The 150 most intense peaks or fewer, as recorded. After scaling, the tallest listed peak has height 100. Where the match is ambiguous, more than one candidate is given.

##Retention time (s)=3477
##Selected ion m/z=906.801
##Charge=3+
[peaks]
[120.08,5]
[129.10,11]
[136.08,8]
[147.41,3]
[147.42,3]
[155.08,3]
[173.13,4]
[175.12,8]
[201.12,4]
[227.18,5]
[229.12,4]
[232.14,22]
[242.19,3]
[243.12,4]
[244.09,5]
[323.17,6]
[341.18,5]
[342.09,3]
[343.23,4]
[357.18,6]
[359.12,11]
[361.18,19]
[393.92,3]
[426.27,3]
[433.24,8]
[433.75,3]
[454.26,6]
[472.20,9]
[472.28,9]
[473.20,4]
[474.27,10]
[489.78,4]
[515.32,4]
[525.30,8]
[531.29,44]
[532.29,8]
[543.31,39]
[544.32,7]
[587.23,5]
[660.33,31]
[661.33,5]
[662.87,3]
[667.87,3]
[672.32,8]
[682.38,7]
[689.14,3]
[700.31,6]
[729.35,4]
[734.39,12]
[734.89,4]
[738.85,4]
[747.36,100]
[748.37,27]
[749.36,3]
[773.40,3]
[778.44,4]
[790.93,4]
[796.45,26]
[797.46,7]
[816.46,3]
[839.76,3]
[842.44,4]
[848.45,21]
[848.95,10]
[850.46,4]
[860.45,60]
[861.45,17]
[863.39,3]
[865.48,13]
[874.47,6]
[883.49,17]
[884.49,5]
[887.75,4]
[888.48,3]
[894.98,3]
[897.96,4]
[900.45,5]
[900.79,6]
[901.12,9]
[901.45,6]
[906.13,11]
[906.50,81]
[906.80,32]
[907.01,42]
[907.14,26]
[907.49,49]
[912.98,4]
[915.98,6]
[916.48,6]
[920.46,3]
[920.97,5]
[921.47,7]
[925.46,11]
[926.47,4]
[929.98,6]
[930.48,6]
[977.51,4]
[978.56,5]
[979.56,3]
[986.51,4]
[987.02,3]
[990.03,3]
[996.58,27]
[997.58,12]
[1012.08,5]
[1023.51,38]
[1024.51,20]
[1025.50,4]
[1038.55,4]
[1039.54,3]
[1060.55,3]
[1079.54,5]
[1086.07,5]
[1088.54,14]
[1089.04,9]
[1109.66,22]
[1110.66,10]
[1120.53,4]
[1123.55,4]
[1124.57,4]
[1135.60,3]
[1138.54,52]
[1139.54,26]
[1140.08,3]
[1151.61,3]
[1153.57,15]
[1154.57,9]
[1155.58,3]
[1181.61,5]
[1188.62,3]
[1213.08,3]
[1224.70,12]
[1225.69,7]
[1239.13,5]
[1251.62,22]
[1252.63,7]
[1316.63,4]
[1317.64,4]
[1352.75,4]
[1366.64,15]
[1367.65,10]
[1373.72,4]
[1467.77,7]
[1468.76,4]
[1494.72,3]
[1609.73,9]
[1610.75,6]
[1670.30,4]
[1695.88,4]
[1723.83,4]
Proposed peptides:
#1 KLTEAPGVSILDQDLDYLSEGLEGR - 99%
Modified residues: none; Calculated monoisotopic mass: 2717.3760 Da; Cleavages seen: 21 of 24; Order not shown by the fragments: K1-L2, P6-V8
Matched peaks: 175.12 y1; 232.14 y2; 361.18 y3; 474.27 y4; 531.29 y5; 660.33 y6; 747.36 y7; 860.45 y8; 1023.51 y9; 1138.54 y10; 1251.62 y11; 1366.64 y12; 1494.72 y13; 1609.73 y14; 1088.54 y20^2; 242.19 b2; 343.23 b3; 472.28 b4; 543.31 b5; 796.45 b8; 883.49 b9; 996.58 b10; 1109.66 b11; 1224.70 b12; 1352.75 b13; 1467.77 b14; 734.39 b14^2; 790.93 b15^2; 1695.88 b16; 848.45 b16^2; 929.98 b17^2; 986.51 b18^2; 729.35 y7-H2O; 842.44 y8-H2O; 1120.53 y10-H2O; 738.85 y13-H2O^2; 1079.54 y20-H2O^2; 454.26 b4-H2O; 525.30 b5-H2O; 778.44 b8-H2O; 865.48 b9-H2O; 433.24 b9-H2O^2; 978.56 b10-H2O; 489.78 b10-H2O^2; 667.87 b13-H2O^2; 920.97 b17-H2O^2; 921.47 b17-NH3^2; 977.51 b18-H2O^2; 515.32 a5; 906.80 p^3; 155.08 PG internal; 173.13 SI-CO internal; 201.12 SI internal; 227.18 IL internal; 229.12 LD internal; 244.09 DQ internal; 341.18 PGVS internal; 357.18 LDQ internal; 359.12 DQD internal; 472.20 LDQD internal; 136.08 imm(Y); 433.75 b9-H2O^2+i; 473.20 LDQD internal+i; 532.29 y5+i; 544.32 b5+i; 661.33 y6+i; 734.89 b14^2+i; 748.37 y7+i; 749.36 y7+2i; 797.46 b8+i; 848.95 b16^2+i; 861.45 y8+i; 884.49 b9+i; 907.14 p^3+i; 930.48 b17^2+i; 979.56 b10-H2O+i; 987.02 b18^2+i; 997.58 b10+i; 1024.51 y9+i; 1089.04 y20^2+i; 1110.66 b11+i; 1139.54 y10+i; 1252.63 y11+i; 1367.65 y12+i

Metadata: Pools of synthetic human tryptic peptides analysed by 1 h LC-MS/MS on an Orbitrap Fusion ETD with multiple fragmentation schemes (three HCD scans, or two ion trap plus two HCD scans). Sample conditions: run type: standard. The peptide ions were fragmented by HCD. The peptides are synthetic standards.